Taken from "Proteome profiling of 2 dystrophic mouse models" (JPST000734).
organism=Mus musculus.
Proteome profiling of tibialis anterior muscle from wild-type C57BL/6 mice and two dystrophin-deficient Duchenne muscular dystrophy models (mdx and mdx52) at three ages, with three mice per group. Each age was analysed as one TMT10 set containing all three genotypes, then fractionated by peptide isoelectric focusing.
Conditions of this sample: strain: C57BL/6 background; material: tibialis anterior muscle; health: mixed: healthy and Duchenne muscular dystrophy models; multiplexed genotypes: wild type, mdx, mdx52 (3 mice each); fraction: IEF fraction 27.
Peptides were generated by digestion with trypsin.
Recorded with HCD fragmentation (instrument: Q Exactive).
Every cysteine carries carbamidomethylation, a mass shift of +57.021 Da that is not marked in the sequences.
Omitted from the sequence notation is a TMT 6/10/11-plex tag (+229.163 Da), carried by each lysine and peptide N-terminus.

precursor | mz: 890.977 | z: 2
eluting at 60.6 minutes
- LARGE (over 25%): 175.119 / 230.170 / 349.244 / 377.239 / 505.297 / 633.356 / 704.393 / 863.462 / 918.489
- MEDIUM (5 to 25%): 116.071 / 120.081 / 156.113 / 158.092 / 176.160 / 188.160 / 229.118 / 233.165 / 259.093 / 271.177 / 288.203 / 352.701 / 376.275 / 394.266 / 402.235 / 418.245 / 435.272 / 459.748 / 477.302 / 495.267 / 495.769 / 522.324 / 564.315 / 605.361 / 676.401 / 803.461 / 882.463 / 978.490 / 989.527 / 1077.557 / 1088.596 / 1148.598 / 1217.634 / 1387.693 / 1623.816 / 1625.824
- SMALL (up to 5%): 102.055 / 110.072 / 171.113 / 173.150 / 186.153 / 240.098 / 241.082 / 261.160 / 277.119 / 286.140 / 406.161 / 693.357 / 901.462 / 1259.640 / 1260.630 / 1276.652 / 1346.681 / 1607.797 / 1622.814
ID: FQQAVDAVEEFLR (99%)
Elemental formula: C78[13C]4H126N19[15N]O24; Calculated mass: 1779.9358 Da; Matched intensity: 82%; Bond coverage: 12 of 12; Protein: Cytokine-like nuclear factor N-PAC (Glyr1, Q922P9); Protein positions: 79-91; Taxon: Mus musculus; Precursor neutral mass: 1779.939 Da; Order not shown by the fragments: none
Peak annotations: 230.170 -> tag ion | 863.462 -> y_7+ | 918.489 -> b_6+ | 175.119 -> y_1+ | 377.239 -> b_1+ | 633.356 -> b_3+ | 505.297 -> b_2+ | 704.393 -> b_4+ | 349.244 -> a_1+ | 120.081 -> imm F | 989.527 -> b_7+ | 564.315 -> y_4+ | 435.272 -> y_3+ | 803.461 -> b_5+ | 158.092 -> y_1-NH3+ | 978.490 -> y_8+ | 271.177 -> y_2-NH3+ | 233.165 -> int(FL-CO) | 1088.596 -> b_8+ | 1148.598 -> y_10+ | 477.302 -> a_2+ | 605.361 -> a_3+ | 882.463 -> parent-NH3++ | 1387.693 -> y_12-NH3+ | 1077.557 -> y_9+ | 418.245 -> y_3-NH3+ | 229.118 -> int(VE) | 676.401 -> a_4+ | 1217.634 -> b_9+ | 288.203 -> y_2+ | 259.093 -> int(EE) | 286.140 -> int(AVD) | 102.055 -> imm E | 406.161 -> int(EEF) | 901.462 -> b_6-NH3+ | 171.113 -> int(AV) | 241.082 -> int(EE-H2O) | 1346.681 -> b_10+ | 277.119 -> int(EF) | 693.357 -> y_5+ | 261.160 -> int(FL) | 1276.652 -> y_11+